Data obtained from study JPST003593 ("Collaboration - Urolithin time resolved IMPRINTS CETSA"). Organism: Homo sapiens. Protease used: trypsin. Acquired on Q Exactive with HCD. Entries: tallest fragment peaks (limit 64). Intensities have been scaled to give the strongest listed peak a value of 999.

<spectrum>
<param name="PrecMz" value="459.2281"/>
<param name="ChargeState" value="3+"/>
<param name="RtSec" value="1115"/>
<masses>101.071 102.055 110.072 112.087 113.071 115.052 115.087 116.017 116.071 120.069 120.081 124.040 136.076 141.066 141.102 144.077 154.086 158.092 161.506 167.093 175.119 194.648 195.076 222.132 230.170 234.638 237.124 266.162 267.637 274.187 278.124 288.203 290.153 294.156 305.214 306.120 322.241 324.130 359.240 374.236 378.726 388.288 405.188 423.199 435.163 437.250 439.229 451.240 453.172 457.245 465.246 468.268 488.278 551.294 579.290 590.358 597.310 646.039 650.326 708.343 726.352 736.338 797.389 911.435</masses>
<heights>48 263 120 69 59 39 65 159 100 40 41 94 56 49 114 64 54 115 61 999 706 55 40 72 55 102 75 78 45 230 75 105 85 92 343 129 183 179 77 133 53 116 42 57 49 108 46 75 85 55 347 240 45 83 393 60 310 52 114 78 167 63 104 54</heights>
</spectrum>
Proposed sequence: [TMTpro]-C[Carbamidomethyl]NAEEH[Carbamidomethyl]VR (strong)
PTMs: a TMTpro tag on the N-terminus, carbamidomethylation on C1 and carbamidomethylation on H6 | Calculated monoisotopic mass: 1374.6635 Da | Explained intensity: 58% | Bonds covered: 7 of 7 | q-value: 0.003 | Source protein: Lysosome-associated membrane glycoprotein 1 (LAMP1, P11279) | Residues: 338-345 | Precursor neutral mass: 1374.662 Da
Explained peaks: 102.055 Imm-E, 110.072 Imm-H, 112.087 Imm-R-NH3, 158.092 y_1-NH3, 175.119 y_1, 234.638 y_3²⁺, 266.162 internal H[Carbamidomethyl]V-CO, 274.187 y_2, 290.153 y_4-H2O²⁺, 294.156 internal H[Carbamidomethyl]V, 305.214 whole tag, 306.120 internal EH[Carbamidomethyl]-H2O, 324.130 internal EH[Carbamidomethyl], 405.188 internal EH[Carbamidomethyl]V-H2O, 423.199 internal EH[Carbamidomethyl]V, 435.163 internal EEH[Carbamidomethyl]-H2O, 437.250 a_1, 451.240 y_3-NH3, 453.172 internal EEH[Carbamidomethyl], 465.246 b_1, 468.268 y_3, 551.294 a_2, 579.290 b_2, 597.310 y_4, 650.326 b_3, 708.343 y_5-H2O, 726.352 y_5, 797.389 y_6, 911.435 y_7